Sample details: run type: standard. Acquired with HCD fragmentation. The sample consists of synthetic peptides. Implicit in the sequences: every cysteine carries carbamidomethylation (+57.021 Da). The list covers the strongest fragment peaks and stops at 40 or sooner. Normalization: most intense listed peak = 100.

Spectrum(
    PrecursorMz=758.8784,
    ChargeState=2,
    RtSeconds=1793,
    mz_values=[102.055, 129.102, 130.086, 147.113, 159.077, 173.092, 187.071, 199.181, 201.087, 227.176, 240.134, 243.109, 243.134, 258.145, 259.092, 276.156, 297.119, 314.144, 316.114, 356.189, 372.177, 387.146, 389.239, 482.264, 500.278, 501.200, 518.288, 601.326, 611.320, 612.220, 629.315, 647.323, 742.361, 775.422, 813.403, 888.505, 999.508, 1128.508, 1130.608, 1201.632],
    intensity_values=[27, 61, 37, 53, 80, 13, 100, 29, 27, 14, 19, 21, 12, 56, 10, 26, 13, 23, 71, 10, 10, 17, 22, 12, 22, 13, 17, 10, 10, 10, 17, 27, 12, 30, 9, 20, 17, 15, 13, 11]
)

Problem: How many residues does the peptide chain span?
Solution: Peptide length = 13 residues.

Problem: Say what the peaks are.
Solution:
102.055 immonium E
129.102 y1-18
130.086 y1-17
147.113 y1
159.077 a2
173.092 int(AE-28)
187.071 b2
201.087 int(AE)
243.109 int(NQ)
243.134 int(EL)
258.145 y2-18
259.092 int(EE)
276.156 y2
314.144 int(ANQ)
316.114 b3
372.177 int(EEL)
389.239 y3
500.278 y4-18
501.200 b5
518.288 y4
601.326 y10(2+)
612.220 b6-17
629.315 y5-18
647.323 y5
775.422 y6
888.505 y7
1128.508 b10
1130.608 y9
1201.632 y10

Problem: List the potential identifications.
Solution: DAEANQLKEELEK [firm, 99%]

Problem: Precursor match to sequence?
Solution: Against the calculated m/z of 758.8781, the error is +0.4 ppm.

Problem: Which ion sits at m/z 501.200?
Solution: Peak m/z 501.200 -> b5: the first 5 residues (DAEAN), charge 1+.

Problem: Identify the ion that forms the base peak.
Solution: The peak at m/z 187.071 comes from b2, that is, the first 2 residues (DA), charge 1+.